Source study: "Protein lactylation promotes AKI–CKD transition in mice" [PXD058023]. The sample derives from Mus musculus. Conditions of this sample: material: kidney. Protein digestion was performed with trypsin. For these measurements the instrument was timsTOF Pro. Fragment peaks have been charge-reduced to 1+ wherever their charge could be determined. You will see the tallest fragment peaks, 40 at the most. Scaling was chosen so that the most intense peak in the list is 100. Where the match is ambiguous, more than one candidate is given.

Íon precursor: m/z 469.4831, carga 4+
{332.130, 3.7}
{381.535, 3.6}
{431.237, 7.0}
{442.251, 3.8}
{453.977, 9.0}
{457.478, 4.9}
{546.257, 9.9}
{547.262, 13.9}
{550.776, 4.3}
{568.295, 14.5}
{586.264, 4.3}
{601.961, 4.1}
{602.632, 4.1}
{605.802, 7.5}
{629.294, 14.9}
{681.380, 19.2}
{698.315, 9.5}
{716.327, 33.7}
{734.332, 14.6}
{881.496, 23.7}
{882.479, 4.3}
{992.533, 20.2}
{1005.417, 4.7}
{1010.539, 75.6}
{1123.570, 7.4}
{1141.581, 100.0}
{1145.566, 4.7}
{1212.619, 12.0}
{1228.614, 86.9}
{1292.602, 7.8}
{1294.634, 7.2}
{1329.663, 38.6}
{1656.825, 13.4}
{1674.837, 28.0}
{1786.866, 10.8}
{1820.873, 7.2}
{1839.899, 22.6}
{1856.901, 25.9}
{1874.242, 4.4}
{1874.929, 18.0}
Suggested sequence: AEMK[hydroxyisobutyryl]TSMESLIHHFK
How sure: good
PTMs: hydroxyisobutyrylation on K4
Monoisotopic mass: 1873.9066 Da
Error: -1.8 ppm
Backbone bonds with an ion: 11 of 14
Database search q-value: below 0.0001
Precursor neutral mass: 1873.903 Da
Stretches of unproven order: S9-L10, H13-K15
Explained peaks: 332.130 [b_3] | 431.237 [y_3] | 546.257 [b_4] | 568.295 [y_4] | 601.961 [y_14^3] | 605.802 [y_10-18^2] | 629.294 [b_5-18] | 681.380 [y_5] | 716.327 [b_6-18] | 734.332 [b_6] | 881.496 [y_7] | 992.533 [y_8-18] | 1010.539 [y_8] | 1123.570 [y_9-18] | 1141.581 [y_9] | 1228.614 [y_10] | 1329.663 [y_11] | 1656.825 [y_13-18] | 1674.837 [y_13] | 1786.866 [y_14-17]